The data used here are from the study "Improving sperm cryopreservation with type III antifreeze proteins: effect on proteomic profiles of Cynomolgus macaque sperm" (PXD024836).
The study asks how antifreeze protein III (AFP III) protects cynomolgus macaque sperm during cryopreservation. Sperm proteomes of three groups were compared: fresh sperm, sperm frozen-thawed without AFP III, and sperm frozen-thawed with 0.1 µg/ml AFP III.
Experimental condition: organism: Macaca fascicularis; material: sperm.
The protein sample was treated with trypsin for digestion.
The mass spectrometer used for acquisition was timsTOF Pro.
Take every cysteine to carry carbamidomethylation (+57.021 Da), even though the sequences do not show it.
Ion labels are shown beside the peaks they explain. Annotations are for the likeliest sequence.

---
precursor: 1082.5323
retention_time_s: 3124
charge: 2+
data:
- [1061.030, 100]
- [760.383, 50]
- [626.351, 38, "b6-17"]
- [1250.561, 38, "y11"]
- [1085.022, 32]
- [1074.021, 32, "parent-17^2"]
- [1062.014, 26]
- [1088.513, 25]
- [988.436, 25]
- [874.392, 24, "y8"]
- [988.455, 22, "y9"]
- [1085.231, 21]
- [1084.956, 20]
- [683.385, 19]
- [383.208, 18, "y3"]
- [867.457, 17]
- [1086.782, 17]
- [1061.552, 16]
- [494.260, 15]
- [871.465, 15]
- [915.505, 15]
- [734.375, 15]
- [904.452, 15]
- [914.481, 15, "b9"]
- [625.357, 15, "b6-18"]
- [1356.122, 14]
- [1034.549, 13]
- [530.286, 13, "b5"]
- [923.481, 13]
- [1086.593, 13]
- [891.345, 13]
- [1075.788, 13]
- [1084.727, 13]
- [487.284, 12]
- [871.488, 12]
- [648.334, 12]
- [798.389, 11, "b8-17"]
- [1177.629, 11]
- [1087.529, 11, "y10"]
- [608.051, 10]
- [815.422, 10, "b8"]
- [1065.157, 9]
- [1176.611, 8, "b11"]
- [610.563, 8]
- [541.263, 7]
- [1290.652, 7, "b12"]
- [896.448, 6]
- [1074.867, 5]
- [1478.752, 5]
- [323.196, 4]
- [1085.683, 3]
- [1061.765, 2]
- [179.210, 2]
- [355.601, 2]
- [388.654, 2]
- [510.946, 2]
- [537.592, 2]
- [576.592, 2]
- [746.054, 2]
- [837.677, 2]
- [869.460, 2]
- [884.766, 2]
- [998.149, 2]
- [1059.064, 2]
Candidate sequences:
1) (+43.01)-ASLSKLGDVYVNDAFGTAHR, very low, 25%
2) ASLSK(+43.01)LGDVYVNDAFGTAHR, very low, 5%
The peaks do not settle the modification site.
Observed mass: 2163.050 Da